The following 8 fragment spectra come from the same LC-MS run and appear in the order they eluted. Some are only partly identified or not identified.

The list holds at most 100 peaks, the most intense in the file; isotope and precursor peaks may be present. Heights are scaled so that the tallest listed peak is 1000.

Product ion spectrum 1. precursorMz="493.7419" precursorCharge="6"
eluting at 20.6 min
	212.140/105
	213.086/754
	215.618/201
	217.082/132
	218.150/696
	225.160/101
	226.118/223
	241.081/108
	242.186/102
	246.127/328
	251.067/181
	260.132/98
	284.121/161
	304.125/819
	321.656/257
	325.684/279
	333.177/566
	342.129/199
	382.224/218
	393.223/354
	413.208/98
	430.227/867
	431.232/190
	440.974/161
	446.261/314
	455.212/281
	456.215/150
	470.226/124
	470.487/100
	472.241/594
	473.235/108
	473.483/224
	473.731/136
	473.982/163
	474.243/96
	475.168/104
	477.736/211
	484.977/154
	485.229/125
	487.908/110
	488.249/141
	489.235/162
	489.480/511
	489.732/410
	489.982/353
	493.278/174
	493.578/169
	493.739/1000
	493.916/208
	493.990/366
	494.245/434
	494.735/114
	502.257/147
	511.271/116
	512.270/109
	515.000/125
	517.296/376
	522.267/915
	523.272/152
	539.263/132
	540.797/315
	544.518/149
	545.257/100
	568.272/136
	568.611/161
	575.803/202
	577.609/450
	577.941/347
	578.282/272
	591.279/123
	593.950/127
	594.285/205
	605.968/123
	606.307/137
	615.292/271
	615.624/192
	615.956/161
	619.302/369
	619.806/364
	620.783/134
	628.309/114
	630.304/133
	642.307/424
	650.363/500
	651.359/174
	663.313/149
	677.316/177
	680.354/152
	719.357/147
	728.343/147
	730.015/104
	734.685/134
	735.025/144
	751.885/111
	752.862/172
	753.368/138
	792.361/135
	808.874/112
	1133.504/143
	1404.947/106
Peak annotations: y2 +AK = 218.150, y3 +D = 333.177, y4 +P = 430.227, y4^2 = 215.618, y5 +D = 545.257, y6 +P = 642.307, y6^2 = 321.656, b2 +KI = 242.186, b4 +DD = 472.241, b18^3 = 734.685, y4-NH3 = 413.208, b2-NH3 = 225.160, b4-NH3 = 455.212, parent^6 = 493.578, int PDA = 284.121, int DPE = 342.129, int PEDK = 470.226, y4 M+1 = 431.232, b4-NH3 M+1 = 456.215, b18^3 M+1 = 735.025
Suggested sequence: KIDDPEDKKPEDWDKPQHIPDPDAK isolated at M+1 50%; or KIDDPEDKKPEDWDKPQ[+0.9840]HIPDPDAK 40%

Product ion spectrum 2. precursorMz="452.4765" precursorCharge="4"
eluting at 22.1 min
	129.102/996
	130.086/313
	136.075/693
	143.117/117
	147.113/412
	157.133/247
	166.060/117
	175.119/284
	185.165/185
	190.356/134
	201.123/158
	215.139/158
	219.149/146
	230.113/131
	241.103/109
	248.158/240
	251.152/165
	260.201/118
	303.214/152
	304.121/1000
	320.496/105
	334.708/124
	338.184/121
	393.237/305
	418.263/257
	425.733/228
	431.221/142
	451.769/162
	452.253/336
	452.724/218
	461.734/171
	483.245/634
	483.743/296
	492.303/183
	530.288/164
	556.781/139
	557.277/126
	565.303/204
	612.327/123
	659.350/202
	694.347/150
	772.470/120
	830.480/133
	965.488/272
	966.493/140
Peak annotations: y1 +K = 147.113, y2 +T = 248.158, y4 +AV = 418.263, y5 +M[+15.9949] = 565.303, y6 +E = 694.347, b3 +RVH = 393.237, b4 +V = 492.303, b7^2 +TQE = 425.733, b8 +D = 965.488, b8^2 = 483.245, b9^2 +F = 556.781, y1-H2O = 129.102, y1-NH3 = 130.086, y4-NH3^2 = 201.123, int HVT = 338.184, b8^2 M+1 = 483.743, b8 M+1 = 966.493
Suggested sequence: RVHVTQEDFEM[+15.9949]AVTK isolated at M+1 99%

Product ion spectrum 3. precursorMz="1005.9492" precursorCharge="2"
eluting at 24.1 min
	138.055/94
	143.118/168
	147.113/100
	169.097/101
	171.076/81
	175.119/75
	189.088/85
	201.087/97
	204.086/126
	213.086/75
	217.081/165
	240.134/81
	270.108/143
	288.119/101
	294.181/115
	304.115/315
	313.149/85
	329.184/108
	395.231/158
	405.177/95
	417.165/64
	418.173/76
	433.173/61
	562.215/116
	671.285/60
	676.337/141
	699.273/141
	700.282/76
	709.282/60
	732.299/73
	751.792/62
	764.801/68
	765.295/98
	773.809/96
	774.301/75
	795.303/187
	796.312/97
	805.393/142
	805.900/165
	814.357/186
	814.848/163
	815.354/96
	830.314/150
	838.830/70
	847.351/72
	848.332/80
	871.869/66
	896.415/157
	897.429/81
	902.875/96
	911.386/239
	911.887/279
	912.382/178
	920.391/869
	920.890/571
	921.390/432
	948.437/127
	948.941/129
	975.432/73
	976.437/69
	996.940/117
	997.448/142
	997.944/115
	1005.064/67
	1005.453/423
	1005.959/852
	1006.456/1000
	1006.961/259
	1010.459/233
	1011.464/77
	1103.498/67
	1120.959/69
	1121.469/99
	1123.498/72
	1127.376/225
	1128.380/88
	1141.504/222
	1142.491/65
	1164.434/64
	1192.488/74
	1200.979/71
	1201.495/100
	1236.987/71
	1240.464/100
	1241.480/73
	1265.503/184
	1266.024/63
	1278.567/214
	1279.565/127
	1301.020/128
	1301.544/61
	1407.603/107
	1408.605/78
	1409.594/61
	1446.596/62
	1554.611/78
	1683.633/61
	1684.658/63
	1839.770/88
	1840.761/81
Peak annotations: y1 +K = 147.113, y2 +F = 294.181, y3 +T = 395.231, y6 +GSH = 676.337, y8 +GY = 896.415, y9 +N = 1010.459, y10 +M = 1141.504, y11 +H = 1278.567, y12 +E = 1407.603, y14^2 +GY = 814.357, y15^2 +D = 871.869, y16 +P = 1839.770, y16^2 = 920.391, y10-H2O = 1123.498, y16-H2O^2 = 911.386, a2 = 143.118, parent-NH3^2 = 996.940, int PDG = 270.108, int PDGY = 433.173, int PDGYE = 562.215, int PDGYEH = 699.273, int PDGYEH M+1 = 700.282, y16-H2O^2 M+1 = 911.887, y16-H2O^2 M+2 = 912.382, y16^2 M+1 = 920.890, y16^2 M+2 = 921.390, parent-NH3^2 M+1 = 997.448, parent-NH3^2 M+2 = 997.944, y9 M+1 = 1011.464, y11 M+1 = 1279.565, y12 M+1 = 1408.605, y16 M+1 = 1840.761
Suggested sequence: GIPDGYEHMNGYGSHTFK isolated at M+1 99%

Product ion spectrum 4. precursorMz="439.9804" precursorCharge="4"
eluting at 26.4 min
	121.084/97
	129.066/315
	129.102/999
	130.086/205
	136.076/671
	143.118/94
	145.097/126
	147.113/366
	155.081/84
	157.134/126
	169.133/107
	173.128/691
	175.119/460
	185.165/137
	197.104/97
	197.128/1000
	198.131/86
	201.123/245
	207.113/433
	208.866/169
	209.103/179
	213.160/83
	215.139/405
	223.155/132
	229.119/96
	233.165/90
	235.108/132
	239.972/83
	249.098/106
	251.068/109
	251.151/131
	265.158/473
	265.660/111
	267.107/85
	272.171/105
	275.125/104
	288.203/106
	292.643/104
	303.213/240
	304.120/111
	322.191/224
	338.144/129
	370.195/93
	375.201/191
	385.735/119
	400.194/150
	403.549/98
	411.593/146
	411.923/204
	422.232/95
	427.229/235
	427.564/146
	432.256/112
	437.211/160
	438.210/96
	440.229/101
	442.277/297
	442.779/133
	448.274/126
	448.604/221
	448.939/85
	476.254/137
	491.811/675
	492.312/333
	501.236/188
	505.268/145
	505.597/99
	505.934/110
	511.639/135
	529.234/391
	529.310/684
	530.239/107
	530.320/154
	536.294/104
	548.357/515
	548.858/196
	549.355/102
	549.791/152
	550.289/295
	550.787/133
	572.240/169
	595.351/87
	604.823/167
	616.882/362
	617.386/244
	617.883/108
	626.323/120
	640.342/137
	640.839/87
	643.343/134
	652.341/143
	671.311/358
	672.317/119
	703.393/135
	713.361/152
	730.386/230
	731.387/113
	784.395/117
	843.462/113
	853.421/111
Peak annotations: y1 +R = 175.119, y2 +K = 303.213, y3 +E = 432.256, y4 +P = 529.310, y4^2 = 265.158, y5 +N = 643.343, y6 +S = 730.386, y7 +L = 843.462, y7^2 = 422.232, y9^2 +EV = 536.294, y10^2 +H = 604.823, y10^3 = 403.549, y11^2 +A = 640.342, y11^3 = 427.229, y12^3 +F = 476.254, y13^3 +S = 505.268, y5-NH3 = 626.323, y6-NH3 = 713.361, a2 = 215.139, int AHE = 338.144, int AHEV = 437.211, y4^2 M+1 = 265.660, y11^3 M+1 = 427.564, int AHEV M+1 = 438.210, y13^3 M+1 = 505.597, y13^3 M+2 = 505.934, y11^2 M+1 = 640.839, y6 M+1 = 731.387
Suggested sequence: EISFAHEVLSNPEKR isolated at M+1 99%

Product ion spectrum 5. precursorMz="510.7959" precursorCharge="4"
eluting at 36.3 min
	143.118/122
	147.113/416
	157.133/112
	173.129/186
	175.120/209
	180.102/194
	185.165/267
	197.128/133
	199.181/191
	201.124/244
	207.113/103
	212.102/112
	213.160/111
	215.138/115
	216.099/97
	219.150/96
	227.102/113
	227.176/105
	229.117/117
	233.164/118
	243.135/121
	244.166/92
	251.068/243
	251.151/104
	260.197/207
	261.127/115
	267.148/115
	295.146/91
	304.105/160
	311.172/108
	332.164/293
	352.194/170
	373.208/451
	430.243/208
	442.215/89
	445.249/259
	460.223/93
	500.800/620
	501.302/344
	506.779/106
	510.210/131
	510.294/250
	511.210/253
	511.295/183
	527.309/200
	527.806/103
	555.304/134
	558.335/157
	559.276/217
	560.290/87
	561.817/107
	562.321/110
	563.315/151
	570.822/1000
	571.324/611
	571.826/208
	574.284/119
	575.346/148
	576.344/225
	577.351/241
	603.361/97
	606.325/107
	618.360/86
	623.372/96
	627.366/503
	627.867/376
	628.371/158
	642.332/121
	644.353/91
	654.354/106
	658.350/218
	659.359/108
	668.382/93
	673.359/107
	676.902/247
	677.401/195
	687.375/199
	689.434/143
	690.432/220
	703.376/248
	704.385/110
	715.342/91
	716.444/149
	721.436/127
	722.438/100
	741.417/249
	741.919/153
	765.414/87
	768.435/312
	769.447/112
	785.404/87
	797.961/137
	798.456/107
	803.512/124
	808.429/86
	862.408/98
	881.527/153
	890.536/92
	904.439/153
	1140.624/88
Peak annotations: y1 +K = 147.113, y3 +PE = 373.208, y9^2 = 527.309, y10^2 +S = 570.822, y11^2 +I = 627.366, y12^2 +V = 676.902, y13^2 +E = 741.417, y14^2 +L = 797.961, b2 +LM[+15.9949] = 261.127, b3 +A = 332.164, b4 +L = 445.249, b5 +L = 558.335, b6 +E = 687.375, y10-H2O^2 = 561.817, y11-H2O^2 = 618.360, y12-NH3^2 = 668.382, b2-CH4SO = 197.128, b7-H2O = 768.435, b8-H2O = 881.527, y9^2 M+1 = 527.806, y10-H2O^2 M+1 = 562.321, y10^2 M+1 = 571.324, y10^2 M+2 = 571.826, y11^2 M+1 = 627.867, y11^2 M+2 = 628.371, y12^2 M+1 = 677.401, y13^2 M+1 = 741.919, y14^2 M+1 = 798.456
Suggested sequence: LM[+15.9949]ALLEVISGERLPKPEK isolated at M+1 99%

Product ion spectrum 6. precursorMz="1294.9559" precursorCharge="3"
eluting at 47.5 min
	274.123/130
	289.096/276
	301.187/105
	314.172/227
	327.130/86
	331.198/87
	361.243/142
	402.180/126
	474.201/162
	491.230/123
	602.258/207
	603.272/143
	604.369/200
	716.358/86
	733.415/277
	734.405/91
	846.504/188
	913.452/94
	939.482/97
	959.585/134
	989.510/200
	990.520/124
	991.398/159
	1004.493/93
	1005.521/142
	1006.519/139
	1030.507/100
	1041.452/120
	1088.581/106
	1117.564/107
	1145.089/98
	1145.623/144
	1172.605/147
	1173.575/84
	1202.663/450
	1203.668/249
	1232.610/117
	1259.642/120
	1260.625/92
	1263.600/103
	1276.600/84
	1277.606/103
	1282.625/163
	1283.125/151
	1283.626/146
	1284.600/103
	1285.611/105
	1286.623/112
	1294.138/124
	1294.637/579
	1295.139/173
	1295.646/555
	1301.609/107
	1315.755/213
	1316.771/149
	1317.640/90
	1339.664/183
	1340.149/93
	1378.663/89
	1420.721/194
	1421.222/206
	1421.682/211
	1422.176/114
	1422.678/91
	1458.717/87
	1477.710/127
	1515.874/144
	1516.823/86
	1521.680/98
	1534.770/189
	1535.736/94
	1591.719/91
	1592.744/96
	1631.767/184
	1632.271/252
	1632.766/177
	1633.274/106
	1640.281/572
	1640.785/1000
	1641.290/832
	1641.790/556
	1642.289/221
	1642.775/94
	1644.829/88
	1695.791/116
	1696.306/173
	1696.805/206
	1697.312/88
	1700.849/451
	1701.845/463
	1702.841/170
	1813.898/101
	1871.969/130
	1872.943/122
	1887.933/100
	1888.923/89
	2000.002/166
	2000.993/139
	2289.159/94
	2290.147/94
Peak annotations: y3 +LTK = 361.243, y6 +SGV = 604.369, y7 +E = 733.415, y8 +I = 846.504, y9 +L = 959.585, y11 +NE = 1202.663, y12 +I = 1315.755, y14 +SL = 1515.874, y21 = 2289.159, y21^2 = 1145.089, y23^2 +C[+57.0215]D = 1282.625, y25^2 +YI = 1420.721, y29^2 = 1640.281, b3 +AEL = 314.172, b4 +C[+57.0215] = 474.201, b5 +Q = 602.258, b9 = 1041.452, b11 +YI = 1317.640, y18-NH3 = 2000.002, y29-NH3^2 = 1631.767, y30-NH3^2 = 1695.791, int PDN = 327.130, int LC[+57.0215]Q = 402.180, int PDNIYI = 716.358, y11 M+1 = 1203.668, y23^2 M+1 = 1283.125, y23^2 M+2 = 1283.626, y25^2 M+1 = 1421.222, y29-NH3^2 M+1 = 1632.271, y29-NH3^2 M+2 = 1632.766, y29-NH3^2 M+3 = 1633.274, y29^2 M+1 = 1640.785, y29^2 M+2 = 1641.290, y29^2 M+3 = 1641.790, y30-NH3^2 M+1 = 1696.306, y30-NH3^2 M+2 = 1696.805, y30-NH3^2 M+3 = 1697.312, y18-NH3 M+1 = 2000.993, y21 M+1 = 2290.147
Suggested sequence: AELC[+57.0215]QPDNIYIC[+57.0215]DGSKEENESLINELIESGVLTK isolated at M+2 90%

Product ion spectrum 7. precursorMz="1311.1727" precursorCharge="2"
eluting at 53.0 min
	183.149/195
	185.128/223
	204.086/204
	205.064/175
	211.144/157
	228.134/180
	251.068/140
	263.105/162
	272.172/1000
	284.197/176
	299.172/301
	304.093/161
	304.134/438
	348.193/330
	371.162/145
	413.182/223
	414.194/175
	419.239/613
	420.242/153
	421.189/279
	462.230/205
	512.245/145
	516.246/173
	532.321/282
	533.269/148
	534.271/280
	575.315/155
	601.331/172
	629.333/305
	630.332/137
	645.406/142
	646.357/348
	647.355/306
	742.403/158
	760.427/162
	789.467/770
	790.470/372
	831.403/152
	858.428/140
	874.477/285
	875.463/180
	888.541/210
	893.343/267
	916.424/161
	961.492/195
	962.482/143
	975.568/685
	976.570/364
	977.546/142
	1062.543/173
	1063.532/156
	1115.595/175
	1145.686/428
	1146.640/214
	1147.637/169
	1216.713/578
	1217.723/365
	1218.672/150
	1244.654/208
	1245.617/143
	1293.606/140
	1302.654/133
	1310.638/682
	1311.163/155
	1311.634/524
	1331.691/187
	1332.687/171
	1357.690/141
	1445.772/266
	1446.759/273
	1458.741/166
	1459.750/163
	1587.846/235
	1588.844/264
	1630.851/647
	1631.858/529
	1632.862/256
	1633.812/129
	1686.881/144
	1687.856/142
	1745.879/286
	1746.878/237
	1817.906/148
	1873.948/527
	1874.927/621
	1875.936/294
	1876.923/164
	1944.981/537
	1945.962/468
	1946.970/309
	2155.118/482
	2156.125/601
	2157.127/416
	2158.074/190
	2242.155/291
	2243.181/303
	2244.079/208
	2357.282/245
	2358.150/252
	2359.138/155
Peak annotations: y3 +NC[+57.0215]K = 421.189, y4 +I = 534.271, y6 +LL = 760.427, y7 +N = 874.477, y10 +ELQ = 1244.654, y13 +ETL = 1587.846, y14 +V = 1686.881, b2 +GM[+15.9949] = 205.064, b3 +V = 304.134, y13 M+1 = 1588.844
Suggested sequence: GM[+15.9949]VWNTDLVETLELQNLLINC[+57.0215]K isolated at M+2 65%

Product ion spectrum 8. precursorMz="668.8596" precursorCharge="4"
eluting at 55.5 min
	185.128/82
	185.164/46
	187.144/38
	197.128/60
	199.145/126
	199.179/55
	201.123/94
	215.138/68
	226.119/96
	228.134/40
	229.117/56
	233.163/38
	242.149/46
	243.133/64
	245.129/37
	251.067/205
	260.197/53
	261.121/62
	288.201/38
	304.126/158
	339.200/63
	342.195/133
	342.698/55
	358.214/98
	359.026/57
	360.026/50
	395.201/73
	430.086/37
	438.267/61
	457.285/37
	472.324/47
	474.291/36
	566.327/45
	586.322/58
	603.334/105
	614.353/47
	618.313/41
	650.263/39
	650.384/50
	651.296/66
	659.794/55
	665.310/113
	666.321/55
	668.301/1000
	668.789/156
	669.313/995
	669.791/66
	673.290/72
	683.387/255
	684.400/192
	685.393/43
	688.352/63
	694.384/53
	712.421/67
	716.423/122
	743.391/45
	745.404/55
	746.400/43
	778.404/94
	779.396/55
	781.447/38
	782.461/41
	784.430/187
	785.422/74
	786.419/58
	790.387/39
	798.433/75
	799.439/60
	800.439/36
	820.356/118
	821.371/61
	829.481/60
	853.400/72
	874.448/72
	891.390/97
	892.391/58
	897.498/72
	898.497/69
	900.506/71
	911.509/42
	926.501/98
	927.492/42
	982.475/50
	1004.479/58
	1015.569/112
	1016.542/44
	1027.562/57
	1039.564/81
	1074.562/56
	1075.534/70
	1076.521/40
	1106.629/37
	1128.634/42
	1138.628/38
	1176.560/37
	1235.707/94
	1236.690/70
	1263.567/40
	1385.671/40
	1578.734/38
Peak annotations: y3 +GYR = 395.201, y5 +YD = 673.290, y6 +F = 820.356, y7 +A = 891.390, y8 +L = 1004.479, y9 +A = 1075.534, y10 +T = 1176.560, y11 +S = 1263.567, y14 +PAF = 1578.734, b2 +VV = 199.145, b9 = 782.461, y7 M+1 = 892.391
Suggested sequence: VVAAAVTLGIPTPAFSTALAFYDGYR isolated at M+1 90%

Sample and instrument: The sample material stems from Pocillopora acuta. Conditions of this sample: material: whole larvae (pool of 10); time: stage 4 settler. Proteolytic enzyme: trypsin. The fragmentation method was HCD, and the measurements were made on Q Exactive HF.